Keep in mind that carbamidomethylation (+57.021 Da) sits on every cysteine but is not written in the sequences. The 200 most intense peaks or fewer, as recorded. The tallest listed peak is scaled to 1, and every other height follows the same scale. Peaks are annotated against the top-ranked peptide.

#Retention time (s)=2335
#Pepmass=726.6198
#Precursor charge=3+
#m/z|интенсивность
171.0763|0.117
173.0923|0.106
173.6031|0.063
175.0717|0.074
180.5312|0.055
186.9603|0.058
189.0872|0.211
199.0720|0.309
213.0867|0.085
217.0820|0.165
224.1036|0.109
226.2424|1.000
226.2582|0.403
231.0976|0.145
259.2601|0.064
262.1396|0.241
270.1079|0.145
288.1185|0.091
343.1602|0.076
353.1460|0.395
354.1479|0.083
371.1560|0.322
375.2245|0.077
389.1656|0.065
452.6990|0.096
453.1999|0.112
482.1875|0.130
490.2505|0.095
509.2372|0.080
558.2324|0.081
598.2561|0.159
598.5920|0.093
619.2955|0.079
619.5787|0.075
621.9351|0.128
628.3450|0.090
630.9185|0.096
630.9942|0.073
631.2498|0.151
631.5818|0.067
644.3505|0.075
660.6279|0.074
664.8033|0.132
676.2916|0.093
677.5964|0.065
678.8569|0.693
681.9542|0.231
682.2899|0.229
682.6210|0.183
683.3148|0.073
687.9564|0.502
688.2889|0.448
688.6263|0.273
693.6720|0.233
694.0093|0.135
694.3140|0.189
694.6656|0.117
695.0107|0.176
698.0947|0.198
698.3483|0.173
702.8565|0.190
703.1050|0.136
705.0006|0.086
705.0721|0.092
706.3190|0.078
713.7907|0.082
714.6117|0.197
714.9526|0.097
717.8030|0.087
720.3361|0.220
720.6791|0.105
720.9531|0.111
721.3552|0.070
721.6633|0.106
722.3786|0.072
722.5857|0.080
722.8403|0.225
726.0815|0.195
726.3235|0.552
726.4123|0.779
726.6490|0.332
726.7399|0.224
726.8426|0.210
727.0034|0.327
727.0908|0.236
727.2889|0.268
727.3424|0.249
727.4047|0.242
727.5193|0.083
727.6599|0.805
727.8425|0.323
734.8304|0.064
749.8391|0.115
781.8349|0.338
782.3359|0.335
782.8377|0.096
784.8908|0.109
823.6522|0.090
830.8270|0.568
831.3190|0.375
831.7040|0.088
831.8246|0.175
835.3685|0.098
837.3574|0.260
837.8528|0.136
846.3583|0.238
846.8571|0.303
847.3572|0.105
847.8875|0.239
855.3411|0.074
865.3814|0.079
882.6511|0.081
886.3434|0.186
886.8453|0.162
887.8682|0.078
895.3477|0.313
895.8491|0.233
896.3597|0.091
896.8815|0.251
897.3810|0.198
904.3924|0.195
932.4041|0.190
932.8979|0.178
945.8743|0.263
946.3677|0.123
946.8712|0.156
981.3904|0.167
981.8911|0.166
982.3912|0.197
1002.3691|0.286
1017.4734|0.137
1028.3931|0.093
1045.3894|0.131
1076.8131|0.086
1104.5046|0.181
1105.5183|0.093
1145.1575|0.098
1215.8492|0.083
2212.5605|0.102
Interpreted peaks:
189.0872	a2+
199.0720	b2-H2O+
217.0820	b2+
262.1396	y2+
270.1079	b3-H2O+
288.1185	b3+
371.1560	b4-H2O+
375.2245	y3+
389.1656	b4+
452.6990	y8-H3PO4++
490.2505	y4+
509.2372	y9-H3PO4++
558.2324	y9++
619.2955	y5+
630.9185	y16+++
631.2498	y16+++ isotope
631.5818	y16+++ 2nd isotope
664.8033	y12-H3PO4++
713.7907	y12++
720.3361	y6+
720.9531	parent-NH3+++
781.8349	y14-H3PO4++
782.3359	y14-H3PO4++ isotope
782.8377	y14-H3PO4++ 2nd isotope
830.8270	y14++
835.3685	y7+
846.3583	y15-H3PO4++
846.8571	y15-H3PO4++ isotope
847.3572	y15-H3PO4++ 2nd isotope
886.3434	y15-H2O++
886.8453	y15-H2O++ isotope
895.3477	y15++
895.8491	y15++ isotope
896.8815	y16-H3PO4++
897.3810	y16-H3PO4++ isotope
904.3924	y8-H3PO4+
932.4041	y17-H3PO4++
932.8979	y17-H3PO4++ isotope
945.8743	y16++
946.3677	y16++ isotope
946.8712	y16++ 2nd isotope
981.3904	y17++
981.8911	y17++ isotope
982.3912	y17++ 2nd isotope
1002.3691	y8+
1017.4734	y9-H3PO4+
1045.3894	b10-H2O+
1104.5046	y10-H3PO4+
ID: ESATESM[Oxidation]HSSIS[Phospho]DTEDIDK
Posterior probability: 99%
Close rivals: none
Molecular formula: C82H133N22O43PS | Precursor mass error: +0.9 ppm | Explained intensity: 34% | Bonds covered: 13 of 18 | Stretches of unproven order: E1-S2, S6-M7, H8-S10, D18-K19

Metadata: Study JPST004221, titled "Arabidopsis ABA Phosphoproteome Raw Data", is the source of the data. Source organism: Arabidopsis thaliana. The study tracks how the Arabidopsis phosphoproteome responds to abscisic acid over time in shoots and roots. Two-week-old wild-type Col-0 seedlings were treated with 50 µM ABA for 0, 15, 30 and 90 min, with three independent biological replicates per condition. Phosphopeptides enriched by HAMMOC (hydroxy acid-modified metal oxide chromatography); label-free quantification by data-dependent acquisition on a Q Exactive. Sample details: strain: Col-0; genotype: wild type; material: root; treatment: abscisic acid (ABA); dose: 50 µM; time: 0 min; extract: phosphopeptide enrichment (HAMMOC). Proteins were cut into peptides with trypsin. Spectra were recorded on Q Exactive using HCD fragmentation.